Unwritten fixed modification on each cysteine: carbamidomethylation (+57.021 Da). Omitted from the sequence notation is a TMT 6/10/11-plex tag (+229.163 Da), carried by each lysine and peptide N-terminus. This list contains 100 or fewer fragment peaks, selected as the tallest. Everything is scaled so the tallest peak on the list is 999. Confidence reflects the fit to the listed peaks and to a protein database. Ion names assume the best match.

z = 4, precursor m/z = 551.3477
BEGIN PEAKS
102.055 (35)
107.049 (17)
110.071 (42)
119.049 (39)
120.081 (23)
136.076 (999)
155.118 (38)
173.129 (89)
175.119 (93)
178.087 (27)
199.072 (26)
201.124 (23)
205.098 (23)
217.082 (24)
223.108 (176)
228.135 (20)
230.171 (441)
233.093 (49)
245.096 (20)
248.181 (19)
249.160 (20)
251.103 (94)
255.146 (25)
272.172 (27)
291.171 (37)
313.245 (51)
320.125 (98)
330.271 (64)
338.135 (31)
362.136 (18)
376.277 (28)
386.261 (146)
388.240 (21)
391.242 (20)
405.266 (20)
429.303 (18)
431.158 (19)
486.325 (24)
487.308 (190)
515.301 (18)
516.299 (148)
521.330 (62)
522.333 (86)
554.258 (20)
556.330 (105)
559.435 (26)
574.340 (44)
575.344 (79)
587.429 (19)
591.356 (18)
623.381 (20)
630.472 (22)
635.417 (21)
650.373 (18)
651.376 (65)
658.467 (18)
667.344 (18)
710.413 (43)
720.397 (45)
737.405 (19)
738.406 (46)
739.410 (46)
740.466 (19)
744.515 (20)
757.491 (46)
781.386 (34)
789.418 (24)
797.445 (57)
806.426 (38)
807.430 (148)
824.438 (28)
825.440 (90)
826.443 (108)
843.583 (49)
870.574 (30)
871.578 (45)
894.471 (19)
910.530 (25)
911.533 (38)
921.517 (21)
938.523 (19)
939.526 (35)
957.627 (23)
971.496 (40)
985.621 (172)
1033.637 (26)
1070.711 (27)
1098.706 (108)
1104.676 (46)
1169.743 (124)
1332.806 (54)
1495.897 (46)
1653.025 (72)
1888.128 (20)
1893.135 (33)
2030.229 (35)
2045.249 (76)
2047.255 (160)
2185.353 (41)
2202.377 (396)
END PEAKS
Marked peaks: immonium Y (136.076) | y1 (175.119) | intact tag (230.171) | y2-NH3 (255.146) | y2 (272.172) | internal GAK (486.325) | a1 (559.435) | b1 (587.429) | a2 (630.472) | b2 (658.467) | y5-NH3 (740.466) | a3 (744.515) | y5 (757.491) | a4 (843.583) | y6 (870.574) | b4 (871.578) | a5 (957.627) | b5 (985.621) | y7 (1033.637) | a6 (1070.711) | b6 (1098.706) | y8 (1104.676) | b7 (1169.743) | b8 (1332.806) | p (2202.377)
Top candidate: KANVNLAYLGAKPR
Confidence in the match: 99%
Modifications: only the fixed ones
Elemental formula: C92[13C]12H175N24[15N]3O24
Calculated mass: 2201.3617 Da
Intensity explained: 44%
Neutral mass: 2201.362 Da
Order taken from the database: N3-V4, G10-K12

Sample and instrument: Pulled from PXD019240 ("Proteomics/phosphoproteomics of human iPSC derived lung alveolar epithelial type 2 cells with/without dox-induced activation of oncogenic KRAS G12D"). The origin of the sample is Homo sapiens. Digest: trypsin. The peptides were measured on Q Exactive HF-X. Charge deconvolution was applied to those fragments whose charge was readable.